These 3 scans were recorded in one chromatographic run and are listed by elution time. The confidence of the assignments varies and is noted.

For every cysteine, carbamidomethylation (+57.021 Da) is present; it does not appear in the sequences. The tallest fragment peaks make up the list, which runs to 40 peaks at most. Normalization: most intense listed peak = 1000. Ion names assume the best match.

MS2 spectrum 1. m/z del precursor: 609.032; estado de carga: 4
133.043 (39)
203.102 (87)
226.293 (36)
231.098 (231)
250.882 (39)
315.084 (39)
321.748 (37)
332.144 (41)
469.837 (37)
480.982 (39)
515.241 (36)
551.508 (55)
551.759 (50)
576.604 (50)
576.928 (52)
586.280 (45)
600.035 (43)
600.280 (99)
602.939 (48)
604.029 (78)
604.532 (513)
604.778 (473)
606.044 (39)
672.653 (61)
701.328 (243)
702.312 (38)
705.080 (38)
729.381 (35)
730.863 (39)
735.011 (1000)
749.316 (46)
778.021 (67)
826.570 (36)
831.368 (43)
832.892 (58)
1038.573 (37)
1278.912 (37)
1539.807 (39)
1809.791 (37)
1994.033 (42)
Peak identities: 133.043 is immonium C(cam), 203.102 is a2, 231.098 is b2, 332.144 is b3, 551.508 is y20++++, 551.759 is y20++++ iso1, 576.604 is y15+++, 586.280 is b16+++, 604.532 is prec-H2O++++, 604.778 is prec-NH3++++, 701.328 is y19+++, 735.011 is y20+++, 778.021 is y21+++
Assignment: TETSSTVHNTHPRNGHCSSAPR
Confidence in the match: 60%
Other possibilities: something unlisted [40%]

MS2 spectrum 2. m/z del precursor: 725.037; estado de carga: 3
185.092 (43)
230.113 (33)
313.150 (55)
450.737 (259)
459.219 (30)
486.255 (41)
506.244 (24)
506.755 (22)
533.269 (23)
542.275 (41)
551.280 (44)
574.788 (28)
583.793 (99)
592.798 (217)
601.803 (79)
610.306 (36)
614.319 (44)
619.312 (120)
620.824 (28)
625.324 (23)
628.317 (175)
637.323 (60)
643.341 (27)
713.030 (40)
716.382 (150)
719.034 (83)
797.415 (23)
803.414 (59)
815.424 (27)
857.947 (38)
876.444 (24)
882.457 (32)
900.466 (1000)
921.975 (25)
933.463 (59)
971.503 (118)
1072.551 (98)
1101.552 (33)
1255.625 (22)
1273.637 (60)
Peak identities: 185.092 is int. PS, 230.113 is b3, 313.150 is b4-H2O, 450.737 is y8++, 459.219 is b5, 486.255 is y9++, 506.244 is y4, 506.755 is b11-H2O++, 542.275 is b12-H2O++, 551.280 is b12++, 592.798 is b13-H2O++, 601.803 is b13++, 620.824 is y12++, 628.317 is b14-H2O++, 637.323 is b14++, 716.382 is y6, 719.034 is prec-H2O+++, 803.414 is y7, 857.947 is y17++, 876.444 is b9, 882.457 is y8-H2O, 900.466 is y8, 921.975 is y18++, 933.463 is b10, 971.503 is y9, 1072.551 is y10, 1101.552 is b12, 1255.625 is b14-H2O, 1273.637 is b14
Assignment: AGTTQTKTSGPATAPSPLTEEK
Confidence in the match: 99%

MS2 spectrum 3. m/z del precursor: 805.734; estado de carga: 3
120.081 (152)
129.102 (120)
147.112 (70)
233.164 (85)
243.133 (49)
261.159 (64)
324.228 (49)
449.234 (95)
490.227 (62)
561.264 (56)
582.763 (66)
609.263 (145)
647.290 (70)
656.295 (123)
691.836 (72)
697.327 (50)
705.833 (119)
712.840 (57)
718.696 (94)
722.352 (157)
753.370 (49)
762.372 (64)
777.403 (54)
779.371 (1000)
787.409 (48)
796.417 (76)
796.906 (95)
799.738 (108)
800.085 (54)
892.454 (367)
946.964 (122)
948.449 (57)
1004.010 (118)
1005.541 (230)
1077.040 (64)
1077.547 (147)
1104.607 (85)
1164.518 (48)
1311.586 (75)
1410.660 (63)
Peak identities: 120.081 is immonium F, 129.102 is y1-H2O, 147.112 is y1, 449.234 is y4, 582.763 is b11++, 609.263 is y5, 647.290 is b12-H2O++, 656.295 is b12++, 705.833 is b13++, 722.352 is y6, 753.370 is b14-H2O++, 762.372 is b14++, 779.371 is y7, 892.454 is y8, 948.449 is b9, 1005.541 is y9, 1104.607 is y10, 1164.518 is b11, 1311.586 is b12, 1410.660 is b13
Assignment: MDKSNSSVVSEFVLLGLCSSQK
Confidence in the match: 90%

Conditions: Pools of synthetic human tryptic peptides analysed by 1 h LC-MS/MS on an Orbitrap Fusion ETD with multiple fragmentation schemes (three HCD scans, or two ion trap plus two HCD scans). Sample conditions: run type: standard. Peptides were fragmented with HCD. The sample consists of synthetic peptides.